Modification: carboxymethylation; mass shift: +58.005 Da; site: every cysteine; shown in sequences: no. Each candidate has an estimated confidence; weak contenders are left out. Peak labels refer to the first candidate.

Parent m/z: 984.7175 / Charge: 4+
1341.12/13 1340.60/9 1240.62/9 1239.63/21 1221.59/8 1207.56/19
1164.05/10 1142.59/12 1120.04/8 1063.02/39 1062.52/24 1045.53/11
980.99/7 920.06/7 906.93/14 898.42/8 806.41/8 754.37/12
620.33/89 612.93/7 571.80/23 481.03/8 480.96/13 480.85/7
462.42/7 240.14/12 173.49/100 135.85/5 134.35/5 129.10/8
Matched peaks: 806.41 (y7), 1045.53 (y10), 1142.59 (y11), 571.80 (y11^2), 1239.63 (y12), 620.33 (y12^2), 1062.52 (y20^2), 1120.04 (y21^2), 906.93 (b16^2), 240.14 (b2-H2O), 898.42 (b16-NH3^2), 1340.60 (b24-NH3^2), 1063.02 (y20^2 iso1)
Assignment: EKPKEVAENQQNQSSDPEEEKGSQPPPAAESQSSLR
Probability correct: 60%
Other candidates: other (confidence 40%)
Precursor neutral mass: 3934.841 Da

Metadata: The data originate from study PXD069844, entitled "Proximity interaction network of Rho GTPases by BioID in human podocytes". The sample originates from Homo sapiens. Sample conditions: material: immortalized podocytes, streptavidin pulldown; treatment: BioID bait Cdc42; genotype: wild type. Digestion enzyme: trypsin. Mass spectrometer: Orbitrap Fusion.